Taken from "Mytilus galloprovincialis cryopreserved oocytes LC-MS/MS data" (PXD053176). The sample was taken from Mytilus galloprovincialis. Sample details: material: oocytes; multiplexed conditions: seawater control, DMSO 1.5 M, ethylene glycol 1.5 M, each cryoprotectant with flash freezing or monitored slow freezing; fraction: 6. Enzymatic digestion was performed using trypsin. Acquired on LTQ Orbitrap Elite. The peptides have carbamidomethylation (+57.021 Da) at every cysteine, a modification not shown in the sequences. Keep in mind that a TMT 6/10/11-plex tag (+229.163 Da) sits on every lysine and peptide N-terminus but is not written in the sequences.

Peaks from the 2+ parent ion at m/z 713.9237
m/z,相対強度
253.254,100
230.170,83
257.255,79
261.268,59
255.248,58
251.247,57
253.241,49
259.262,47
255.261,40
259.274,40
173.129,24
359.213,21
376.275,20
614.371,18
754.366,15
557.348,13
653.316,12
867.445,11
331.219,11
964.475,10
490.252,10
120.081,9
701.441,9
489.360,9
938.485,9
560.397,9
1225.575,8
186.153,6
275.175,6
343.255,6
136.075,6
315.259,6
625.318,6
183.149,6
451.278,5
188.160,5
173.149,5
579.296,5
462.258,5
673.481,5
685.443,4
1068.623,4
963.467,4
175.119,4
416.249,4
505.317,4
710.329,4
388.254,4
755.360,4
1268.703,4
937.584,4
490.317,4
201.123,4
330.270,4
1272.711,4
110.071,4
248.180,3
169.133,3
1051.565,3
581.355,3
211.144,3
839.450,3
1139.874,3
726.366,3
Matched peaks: {"376.275": "y1", "489.360": "y2", "560.397": "y3", "673.481": "y4", "937.584": "y6", "1068.623": "y7", "359.213": "b1", "490.252": "b2", "653.316": "b3", "754.366": "b4", "867.445": "b5", "938.485": "b6", "1051.565": "b7", "331.219": "a1", "462.258": "a2", "625.318": "a3", "726.366": "a4", "839.450": "a5", "136.075": "imm Y", "230.170": "whole tag"}
Rank 1: EMYTLALK - 99%
Modified residues: only the fixed ones; Elemental formula: C60[13C]8H113N11[15N]2O17S; Calculated mass: 1425.8307 Da; Error: +1.5 ppm; Bonds covered: 7 of 7; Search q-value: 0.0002; Species: Mytilus galloprovincialis; Neutral mass: 1425.833 Da; Order not shown by the fragments: none